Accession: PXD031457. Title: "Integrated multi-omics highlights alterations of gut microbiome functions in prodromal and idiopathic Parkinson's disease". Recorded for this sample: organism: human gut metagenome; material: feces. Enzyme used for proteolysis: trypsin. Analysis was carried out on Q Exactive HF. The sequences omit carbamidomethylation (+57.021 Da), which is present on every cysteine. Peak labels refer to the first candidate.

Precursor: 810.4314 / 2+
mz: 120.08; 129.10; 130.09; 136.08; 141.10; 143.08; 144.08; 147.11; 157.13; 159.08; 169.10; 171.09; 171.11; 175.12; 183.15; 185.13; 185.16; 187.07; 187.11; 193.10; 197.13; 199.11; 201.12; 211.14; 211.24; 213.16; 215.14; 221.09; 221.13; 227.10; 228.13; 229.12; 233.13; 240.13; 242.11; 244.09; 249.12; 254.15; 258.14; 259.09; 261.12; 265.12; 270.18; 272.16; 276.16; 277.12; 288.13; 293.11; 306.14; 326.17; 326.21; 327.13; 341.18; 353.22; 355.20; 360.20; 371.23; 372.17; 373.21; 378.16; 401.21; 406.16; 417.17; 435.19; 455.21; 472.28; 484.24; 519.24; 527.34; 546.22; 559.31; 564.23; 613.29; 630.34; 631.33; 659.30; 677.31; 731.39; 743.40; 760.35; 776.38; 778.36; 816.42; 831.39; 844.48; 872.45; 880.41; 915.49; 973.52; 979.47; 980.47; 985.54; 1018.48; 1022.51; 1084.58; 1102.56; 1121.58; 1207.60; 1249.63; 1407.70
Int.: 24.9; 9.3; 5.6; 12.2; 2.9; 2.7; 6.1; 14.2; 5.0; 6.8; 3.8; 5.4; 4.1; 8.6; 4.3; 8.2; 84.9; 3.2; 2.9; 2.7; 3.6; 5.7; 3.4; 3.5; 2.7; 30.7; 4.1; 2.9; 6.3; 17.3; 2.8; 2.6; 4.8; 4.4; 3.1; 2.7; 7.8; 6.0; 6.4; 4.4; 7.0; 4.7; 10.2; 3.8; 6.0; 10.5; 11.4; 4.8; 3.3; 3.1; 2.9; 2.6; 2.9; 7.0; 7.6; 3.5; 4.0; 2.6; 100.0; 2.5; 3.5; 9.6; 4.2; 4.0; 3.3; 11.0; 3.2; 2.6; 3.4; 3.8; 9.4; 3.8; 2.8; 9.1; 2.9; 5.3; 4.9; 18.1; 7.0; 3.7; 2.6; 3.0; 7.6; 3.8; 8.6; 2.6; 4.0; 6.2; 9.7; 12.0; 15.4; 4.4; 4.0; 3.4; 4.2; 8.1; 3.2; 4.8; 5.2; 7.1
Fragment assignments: none
Candidate: unidentified